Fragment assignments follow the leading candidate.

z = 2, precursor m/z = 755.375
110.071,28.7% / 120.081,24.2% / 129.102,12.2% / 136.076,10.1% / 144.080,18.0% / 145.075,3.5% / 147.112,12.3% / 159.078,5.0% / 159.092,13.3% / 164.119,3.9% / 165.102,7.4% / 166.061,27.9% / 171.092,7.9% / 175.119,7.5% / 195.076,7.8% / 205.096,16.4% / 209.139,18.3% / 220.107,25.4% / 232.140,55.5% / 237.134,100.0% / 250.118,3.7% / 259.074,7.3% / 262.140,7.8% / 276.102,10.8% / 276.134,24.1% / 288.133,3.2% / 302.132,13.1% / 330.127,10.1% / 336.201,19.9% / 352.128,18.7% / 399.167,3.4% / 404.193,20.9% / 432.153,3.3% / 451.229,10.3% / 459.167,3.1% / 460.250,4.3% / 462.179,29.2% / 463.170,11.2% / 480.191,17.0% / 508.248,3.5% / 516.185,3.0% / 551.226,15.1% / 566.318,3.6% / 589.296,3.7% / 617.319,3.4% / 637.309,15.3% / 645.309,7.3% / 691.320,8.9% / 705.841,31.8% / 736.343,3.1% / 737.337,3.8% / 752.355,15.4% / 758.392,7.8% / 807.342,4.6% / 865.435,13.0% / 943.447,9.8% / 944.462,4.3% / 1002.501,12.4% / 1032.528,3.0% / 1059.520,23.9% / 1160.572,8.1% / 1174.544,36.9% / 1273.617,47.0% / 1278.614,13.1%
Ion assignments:
- 175.119: y1 +R
- 232.140: y2 +G
- 460.250: y4 +LD
- 589.296: y5 +E
- 752.355: y6 +Y
- 865.435: y7 +L
- 1002.501: y8 +H
- 1059.520: y9 +G
- 1174.544: y10 +D
- 1273.617: y11 +V
- 637.309: y11++
- 705.841: y12++ +H
- 237.134: b2 +VH
- 336.201: b3 +V
- 451.229: b4 +D
- 508.248: b5 +G
- 645.309: b6 +H
- 758.392: b7 +L
- 1278.614: b11
- 209.139: a2
- 110.071: H immonium
- 136.076: Y immonium
Best candidate: VHVDGHLYELDGR (confidence 99%)
PTMs: none
Share of listed intensity explained: 52%
Backbone bonds with an ion: 11 of 12
Observed mass: 1508.735 Da
Residues whose order the peaks leave open: L10-D11

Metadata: The biological material was derived from Homo sapiens. Recorded for this sample: strain: K562; treatment: none (nuclear proteome); extract: nuclear extract, FASP digest; method: label-free, SAX fractionation; fraction: SAX pH 6. Peptides were fragmented with HCD.